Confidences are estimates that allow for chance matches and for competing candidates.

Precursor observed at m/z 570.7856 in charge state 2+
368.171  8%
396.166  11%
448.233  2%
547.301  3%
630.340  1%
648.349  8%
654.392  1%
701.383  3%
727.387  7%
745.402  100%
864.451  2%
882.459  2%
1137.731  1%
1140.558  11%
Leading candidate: (pyro)-QFHPTVIC(cam)R [99%]
Elemental formula: C51H77N15O13S | Error: +1.8 ppm | Matched intensity: 97% | Bonds covered: 5 of 8 | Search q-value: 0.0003 | Order not fixed by the main ion series: Q1-F2, I7-R9
Fragment annotation: 745.402 = y6 | 1140.558 = precursor | 396.166 = b3 | 648.349 = y5 | 368.171 = a3 | 727.387 = y6-H2O | 547.301 = y4 | 448.233 = y3 | 864.451 = y7-H2O | 882.459 = y7 | 630.340 = y5-H2O

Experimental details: This sample is of Physcomitrium patens origin. Cleavage enzyme: trypsin. Recorded on LTQ Orbitrap Velos.